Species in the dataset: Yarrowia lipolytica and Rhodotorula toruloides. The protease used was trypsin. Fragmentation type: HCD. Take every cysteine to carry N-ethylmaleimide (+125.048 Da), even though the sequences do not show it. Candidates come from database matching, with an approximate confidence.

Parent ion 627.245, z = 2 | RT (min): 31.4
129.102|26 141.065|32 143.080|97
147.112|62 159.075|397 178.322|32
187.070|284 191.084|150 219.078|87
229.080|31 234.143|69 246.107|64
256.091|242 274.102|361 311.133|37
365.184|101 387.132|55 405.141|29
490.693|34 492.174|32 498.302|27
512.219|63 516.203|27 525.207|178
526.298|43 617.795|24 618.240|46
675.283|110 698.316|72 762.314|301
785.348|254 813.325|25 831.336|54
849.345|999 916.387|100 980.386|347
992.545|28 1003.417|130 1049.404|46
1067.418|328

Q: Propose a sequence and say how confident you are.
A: DASMSSYM[+15.9949]MSK
Certainty: high, 95%

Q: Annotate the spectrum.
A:
129.102,y1-H2O
147.112,y1
159.075,a2
187.070,b2
191.084,int SM-CO
219.078,int SM
234.143,y2
246.107,a3
256.091,b3-H2O
274.102,b3
365.184,y3
387.132,b4-H2O
405.141,b4
490.693,y8++
492.174,b5
512.219,y4
525.207,y9-H2O++
618.240,precursor-H2O++
675.283,y5
698.316,y6-CH4SO
762.314,y6
785.348,y7-CH4SO
831.336,y7-H2O
849.345,y7
916.387,y8-CH4SO
980.386,y8
1003.417,y9-CH4SO
1049.404,y9-H2O
1067.418,y9

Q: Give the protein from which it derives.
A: Hsp90 protein-domain containing protein (AAT19DRAFT_11492, A0A2S9ZWY4, Rhodotorula toruloides), residues 688 to 698 (other genes whose proteins hold it: 3).

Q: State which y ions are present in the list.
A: y1, y2, y3, y4, y5, y6, y7, y8 and y9.

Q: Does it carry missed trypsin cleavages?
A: No missed sites.